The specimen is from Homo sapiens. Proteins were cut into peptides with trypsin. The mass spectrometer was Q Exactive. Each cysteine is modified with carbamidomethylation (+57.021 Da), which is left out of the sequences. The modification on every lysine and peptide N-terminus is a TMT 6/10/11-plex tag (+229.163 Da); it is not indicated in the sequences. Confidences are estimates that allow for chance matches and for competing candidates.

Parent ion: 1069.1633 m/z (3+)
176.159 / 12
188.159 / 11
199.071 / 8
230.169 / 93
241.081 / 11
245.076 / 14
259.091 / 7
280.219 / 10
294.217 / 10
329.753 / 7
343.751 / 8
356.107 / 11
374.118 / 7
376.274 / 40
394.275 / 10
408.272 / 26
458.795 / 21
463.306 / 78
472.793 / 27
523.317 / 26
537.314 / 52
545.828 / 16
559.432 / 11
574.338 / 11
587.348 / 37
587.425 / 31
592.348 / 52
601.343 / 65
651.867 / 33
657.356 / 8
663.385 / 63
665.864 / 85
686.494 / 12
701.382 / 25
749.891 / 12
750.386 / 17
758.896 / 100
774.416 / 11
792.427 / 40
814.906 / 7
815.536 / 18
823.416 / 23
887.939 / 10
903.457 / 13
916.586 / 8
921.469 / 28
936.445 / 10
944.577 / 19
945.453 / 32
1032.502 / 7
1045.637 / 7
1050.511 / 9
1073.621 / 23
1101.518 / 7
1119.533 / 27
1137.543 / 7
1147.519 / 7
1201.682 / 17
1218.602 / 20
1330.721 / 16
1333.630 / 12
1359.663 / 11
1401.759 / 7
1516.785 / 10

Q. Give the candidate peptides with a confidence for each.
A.
#1 KVEEEQEADEEDVS(+79.97)EEEAESK (near certain)

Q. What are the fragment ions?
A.
376.274: y1
463.306: y2
592.348: y3
663.385: y4
792.427: y5
921.469: y6
1050.511: y7
587.425: b1
294.217: b1²⁺
686.494: b2
343.751: b2²⁺
815.536: b3
408.272: b3²⁺
944.577: b4
472.793: b4²⁺
1073.621: b5
537.314: b5²⁺
1201.682: b6
601.343: b6²⁺
1330.721: b7
665.864: b7²⁺
1401.759: b8
701.382: b8²⁺
1516.785: b9
758.896: b9²⁺
823.416: b10²⁺
887.939: b11²⁺
945.453: b12²⁺
574.338: y3-H2O
774.416: y5-H2O
903.457: y6-H2O
1032.502: y7-H2O
1119.533: y8-H3PO4
1218.602: y9-H3PO4
1333.630: y10-H3PO4
657.356: b7-NH3²⁺
749.891: b9-H2O²⁺
750.386: b9-NH3²⁺
814.906: b10-NH3²⁺
936.445: b12-H2O²⁺
559.432: a1
916.586: a4
241.081: int. EE-H2O
245.076: int. DE
259.091: int. EE
356.107: int. DEE-H2O
374.118: int. DEE
230.169: whole tag

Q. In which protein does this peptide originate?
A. Thioredoxin-related transmembrane protein 1 (TMX1, Q9H3N1), residues 234 to 254.

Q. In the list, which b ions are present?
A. b1, b2, b3, b4, b5, b6, b7, b8, b9, b10, b11 and b12.